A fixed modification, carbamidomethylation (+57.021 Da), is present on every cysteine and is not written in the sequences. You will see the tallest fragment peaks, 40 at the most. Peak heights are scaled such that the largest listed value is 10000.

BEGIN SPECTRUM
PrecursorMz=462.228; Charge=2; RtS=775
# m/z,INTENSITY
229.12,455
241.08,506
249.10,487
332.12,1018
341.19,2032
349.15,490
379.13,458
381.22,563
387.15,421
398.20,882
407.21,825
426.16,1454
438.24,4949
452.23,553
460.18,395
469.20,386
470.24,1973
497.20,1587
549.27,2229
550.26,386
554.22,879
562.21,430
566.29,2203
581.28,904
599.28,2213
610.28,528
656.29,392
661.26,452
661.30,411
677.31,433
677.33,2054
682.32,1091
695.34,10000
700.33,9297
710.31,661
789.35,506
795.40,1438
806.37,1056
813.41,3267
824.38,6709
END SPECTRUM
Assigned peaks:
381.22 → y(3)
438.24 → y(4)
566.29 → y(5)
695.34 → y(6)
824.38 → y(7)
229.12 → b(2)
549.27 → y(5)-NH3
677.33 → y(6)-H2O
806.37 → y(7)-H2O
469.20 → b(4)-NH3
Candidates, best first:
- VEEQGYAK	near certain
Chemical formula: C40H62N10O15
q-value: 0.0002
From protein: Bacterial ceramide synthase (bcerS, A0A0H3C8X0)
Protein positions: 167-174
Measured neutral mass: 922.441 Da
Order taken from the database: Y6-K8

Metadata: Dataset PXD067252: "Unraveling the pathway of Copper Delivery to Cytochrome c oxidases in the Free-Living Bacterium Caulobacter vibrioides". The sample comes from Caulobacter vibrioides NA1000. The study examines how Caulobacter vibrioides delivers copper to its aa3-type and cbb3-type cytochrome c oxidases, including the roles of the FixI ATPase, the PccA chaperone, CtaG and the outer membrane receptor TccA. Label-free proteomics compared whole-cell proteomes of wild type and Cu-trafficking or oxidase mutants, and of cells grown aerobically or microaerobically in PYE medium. Sample conditions: strain: NA1000; material: whole cells. Digestion of the proteins employed trypsin. These spectra were measured on timsTOF Pro.